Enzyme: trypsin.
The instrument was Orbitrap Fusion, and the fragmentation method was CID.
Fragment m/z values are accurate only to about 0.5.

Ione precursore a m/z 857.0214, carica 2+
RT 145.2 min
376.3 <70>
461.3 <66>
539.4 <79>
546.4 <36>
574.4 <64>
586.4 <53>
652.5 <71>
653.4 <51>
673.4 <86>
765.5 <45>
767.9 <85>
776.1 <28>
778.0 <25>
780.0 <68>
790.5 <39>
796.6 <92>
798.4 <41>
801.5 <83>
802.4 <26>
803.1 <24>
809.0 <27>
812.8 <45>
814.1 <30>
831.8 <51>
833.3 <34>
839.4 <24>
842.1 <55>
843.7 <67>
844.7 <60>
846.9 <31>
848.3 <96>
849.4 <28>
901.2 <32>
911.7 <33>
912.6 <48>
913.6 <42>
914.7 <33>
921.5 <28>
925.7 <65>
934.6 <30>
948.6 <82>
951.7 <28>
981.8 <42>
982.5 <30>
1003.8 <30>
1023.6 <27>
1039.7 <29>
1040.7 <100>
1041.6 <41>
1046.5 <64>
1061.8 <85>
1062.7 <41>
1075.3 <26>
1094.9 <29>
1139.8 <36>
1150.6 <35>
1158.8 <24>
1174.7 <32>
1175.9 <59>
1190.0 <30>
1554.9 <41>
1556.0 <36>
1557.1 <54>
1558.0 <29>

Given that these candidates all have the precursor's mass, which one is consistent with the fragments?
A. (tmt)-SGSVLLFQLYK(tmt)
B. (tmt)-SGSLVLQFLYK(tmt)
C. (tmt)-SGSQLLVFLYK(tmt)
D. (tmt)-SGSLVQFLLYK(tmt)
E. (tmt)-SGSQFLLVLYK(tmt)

D, namely (tmt)-SGSLVQFLLYK(tmt).

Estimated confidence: confident
Peak identities: 376.3 [y1], 461.3 [b3], 539.4 [y2], 574.4 [b4], 652.5 [y3], 673.4 [b5], 765.5 [y4], 801.5 [b6], 802.4 [b6 M+1], 848.3 [precursor-H2O^2], 912.6 [y5], 948.6 [b7], 1023.6 [y6-NH3], 1040.7 [y6], 1041.6 [y6 M+1], 1061.8 [b8], 1062.7 [b8 M+1], 1139.8 [y7], 1174.7 [b9]